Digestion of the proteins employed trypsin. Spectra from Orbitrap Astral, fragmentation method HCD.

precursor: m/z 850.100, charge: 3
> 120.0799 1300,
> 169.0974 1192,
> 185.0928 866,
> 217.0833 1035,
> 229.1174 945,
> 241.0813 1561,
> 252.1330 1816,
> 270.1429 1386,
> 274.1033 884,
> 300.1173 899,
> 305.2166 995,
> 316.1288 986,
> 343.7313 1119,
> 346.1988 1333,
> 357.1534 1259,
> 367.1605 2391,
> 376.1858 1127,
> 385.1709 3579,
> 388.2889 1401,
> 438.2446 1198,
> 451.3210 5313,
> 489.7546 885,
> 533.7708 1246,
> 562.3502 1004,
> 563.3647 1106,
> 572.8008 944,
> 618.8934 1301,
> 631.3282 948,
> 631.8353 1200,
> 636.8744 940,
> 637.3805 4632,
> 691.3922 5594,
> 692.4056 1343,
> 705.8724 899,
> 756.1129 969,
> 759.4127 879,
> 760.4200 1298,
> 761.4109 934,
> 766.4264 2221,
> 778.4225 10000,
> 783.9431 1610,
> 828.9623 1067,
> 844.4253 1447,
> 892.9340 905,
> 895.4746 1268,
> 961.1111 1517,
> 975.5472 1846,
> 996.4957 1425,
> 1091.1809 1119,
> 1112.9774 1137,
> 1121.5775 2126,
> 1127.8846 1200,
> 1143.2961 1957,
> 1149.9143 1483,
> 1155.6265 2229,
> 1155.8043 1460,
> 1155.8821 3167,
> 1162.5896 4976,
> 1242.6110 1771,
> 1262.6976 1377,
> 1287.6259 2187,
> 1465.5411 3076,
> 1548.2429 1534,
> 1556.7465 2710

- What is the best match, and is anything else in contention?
  (+304.21)-GSLESPATDVFGSTEEGEK(+304.21) (99%)

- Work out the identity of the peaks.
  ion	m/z
b5	778.4225
b4	691.3922
y1	451.3210
b9	1162.5896
y3	637.3805
internal-ESPA	385.1709
y4	766.4264
y9	1287.6259
internal-PAT-H2O	252.1330
p-NH3(3+)	844.4253
internal-PAT	270.1429
F immonium	120.0799
b5-H2O	760.4200
y5	895.4746
y7-NH3(2+)	533.7708
b3	562.3502
y6-H2O(2+)	489.7546

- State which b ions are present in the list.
  b3, b4, b5 and b9.